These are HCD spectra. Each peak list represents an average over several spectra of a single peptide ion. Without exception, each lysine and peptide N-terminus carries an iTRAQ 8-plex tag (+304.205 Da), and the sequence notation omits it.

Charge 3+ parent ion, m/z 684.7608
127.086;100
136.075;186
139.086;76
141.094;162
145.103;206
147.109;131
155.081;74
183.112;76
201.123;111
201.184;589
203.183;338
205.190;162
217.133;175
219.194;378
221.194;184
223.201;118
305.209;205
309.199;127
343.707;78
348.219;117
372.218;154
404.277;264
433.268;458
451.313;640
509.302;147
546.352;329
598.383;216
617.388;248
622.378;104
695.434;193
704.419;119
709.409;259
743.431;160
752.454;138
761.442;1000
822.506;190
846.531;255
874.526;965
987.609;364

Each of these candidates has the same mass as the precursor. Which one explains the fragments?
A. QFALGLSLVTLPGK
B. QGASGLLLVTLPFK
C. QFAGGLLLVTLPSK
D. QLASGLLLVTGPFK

Candidate D. Count the b and y ions that match: 2 for A, 5 for B, 2 for C and 12 for D.

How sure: almost certain, 99%
Peak labels:
m/z 127.086: internal-GP-CO
m/z 155.081: internal-GP
m/z 183.112: internal-VT-H2O
m/z 201.123: internal-VT
m/z 305.209: tag ion
m/z 348.219: y3++
m/z 433.268: b1
m/z 451.313: y1
m/z 546.352: b2
m/z 598.383: y2
m/z 617.388: b3
m/z 695.434: y3
m/z 704.419: b4
m/z 743.431: b5-H2O
m/z 752.454: y4
m/z 761.442: b5
m/z 846.531: a6
m/z 874.526: b6
m/z 987.609: b7